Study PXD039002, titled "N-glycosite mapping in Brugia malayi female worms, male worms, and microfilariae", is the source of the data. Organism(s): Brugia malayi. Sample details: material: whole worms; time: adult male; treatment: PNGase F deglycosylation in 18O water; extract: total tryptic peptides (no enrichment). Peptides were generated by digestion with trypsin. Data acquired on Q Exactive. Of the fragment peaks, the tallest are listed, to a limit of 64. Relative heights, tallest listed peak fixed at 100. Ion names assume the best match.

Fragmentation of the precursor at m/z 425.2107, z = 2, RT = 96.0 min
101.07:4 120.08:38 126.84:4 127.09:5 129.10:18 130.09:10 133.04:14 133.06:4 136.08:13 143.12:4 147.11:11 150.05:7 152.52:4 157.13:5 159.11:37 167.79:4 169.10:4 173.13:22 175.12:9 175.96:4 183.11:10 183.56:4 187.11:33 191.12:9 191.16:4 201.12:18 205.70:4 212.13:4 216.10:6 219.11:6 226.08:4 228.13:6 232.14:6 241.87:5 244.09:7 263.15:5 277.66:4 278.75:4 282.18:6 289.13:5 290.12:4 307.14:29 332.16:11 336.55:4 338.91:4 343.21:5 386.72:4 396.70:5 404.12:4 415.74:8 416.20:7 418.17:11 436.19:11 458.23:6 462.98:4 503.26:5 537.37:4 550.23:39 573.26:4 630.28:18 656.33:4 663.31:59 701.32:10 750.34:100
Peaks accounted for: 147.11: y1 +K | 307.14: y2 +C(+57.02) | 436.19: y3 +E | 550.23: y4 +N | 663.31: y5 +L | 332.16: y5++ | 750.34: y6 +S | 187.11: b2 +VS | 129.10: y1-H2O | 130.09: y1-NH3 | 289.13: y2-H2O | 290.12: y2-NH3 | 418.17: y3-H2O | 169.10: b2-H2O | 282.18: b3-H2O | 159.11: a2 | 416.20: parent-H2O++ | 173.13: internal SL-CO | 183.11: internal SL-H2O | 201.12: internal SL | 216.10: internal NE-CO | 226.08: internal NE-H2O | 228.13: internal LN | 244.09: internal NE | 404.12: internal NEC(+57.02) | 133.04: immonium C(cam)
Peptide: VSLNEC(+57.02)K
Chance of being right: 99%
Mods: carbamidomethylation on C6 | Elemental formula: C34H60N10O13S | Mass error: +0.8 ppm | Intensity explained: 67% | Bonds covered: 6 of 6 | Protein: EGF-like domain containing protein (Bm1972, A0A4E9EYU9) | Position in protein: 183-189 | Protein's organism: Brugia malayi | Precursor neutral mass: 848.407 Da | Order not fixed by the main ion series: none